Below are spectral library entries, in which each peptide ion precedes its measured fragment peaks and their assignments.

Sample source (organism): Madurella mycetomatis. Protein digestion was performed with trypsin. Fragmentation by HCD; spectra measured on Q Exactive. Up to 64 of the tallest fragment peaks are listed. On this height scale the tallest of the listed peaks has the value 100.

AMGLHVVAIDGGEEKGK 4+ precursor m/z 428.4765
(143.117) 9; (147.113) 21 (y1+); (156.077) 20; (157.133) 24; (167.055) 8; (173.055) 10; (173.128) 9; (175.090) 60 (a2+); (175.119) 20; (186.124) 11 (y2-H2O+)
(187.071) 18; (201.123) 10; (203.085) 11 (b2+); (204.134) 44 (y2+); (209.140) 20; (230.077) 14 (int DGG); (237.134) 27; (240.134) 46; (241.081) 8; (244.092) 16 (int GGE)
(251.149) 11; (258.145) 9; (259.092) 9; (270.190) 11; (286.655) 9 (y5-H2O++); (290.162) 43; (297.155) 8; (308.172) 100 (int GLH); (314.219) 9 (y3-H2O+); (315.166) 12 (y6-H2O++)
(318.192) 13; (324.169) 10 (y6++); (332.229) 45 (y3+); (352.683) 18 (y7++); (359.028) 75; (359.119) 16 (int DGGE); (373.136) 9 (int GGEE); (379.247) 16; (402.281) 10; (407.240) 75 (int GLHV)
(411.217) 12; (439.212) 25 (int MGLH); (443.263) 19 (y4-H2O+); (461.272) 27 (y4+); (478.276) 15; (486.317) 15; (488.161) 8; (506.310) 46; (514.313) 65; (515.309) 22
(538.280) 25; (549.351) 9; (572.303) 11 (y5-H2O+); (577.345) 72; (590.316) 13 (y5+); (609.322) 15 (b6+); (637.344) 12; (647.327) 22 (y6+); (680.388) 11 (a7+); (682.443) 22
(704.356) 53 (y7+); (708.387) 24 (b7+); (801.370) 18 (y8-H2O+); (819.383) 60 (y8+)
ID confidence: 99%

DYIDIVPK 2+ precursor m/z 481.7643
(141.102) 3; (147.113) 21 (y1+); (158.092) 3; (169.097) 5; (169.134) 7; (173.128) 4; (175.119) 16; (183.113) 3; (183.150) 2; (185.165) 3
(186.123) 2; (195.112) 3; (197.129) 9; (199.180) 2; (201.123) 15; (207.112) 2; (209.128) 3; (215.138) 2; (223.108) 3; (226.154) 17 (y2-H2O+)
(229.118) 7; (231.061) 9; (233.091) 6; (244.165) 100 (y2+); (249.159) 34; (251.101) 7 (a2+); (253.092) 8; (276.133) 3; (277.155) 5; (279.097) 12 (b2+)
(316.150) 8; (343.234) 11 (y3+); (344.145) 23; (360.190) 3; (361.184) 5; (366.175) 2; (386.213) 6; (394.124) 43; (439.268) 5; (443.214) 4
(445.278) 3; (448.169) 3; (453.170) 7; (456.292) 17; (461.205) 4; (476.208) 2; (479.211) 13 (a4+); (493.192) 4; (500.215) 4; (507.210) 11 (b4+)
(523.274) 2; (538.261) 2; (545.309) 3; (553.280) 3; (561.256) 2; (566.258) 6; (569.377) 9; (571.348) 3 (y5+); (589.292) 6; (684.405) 6
(686.373) 6; (702.379) 2; (799.426) 4; (849.438) 4
ID confidence: 99%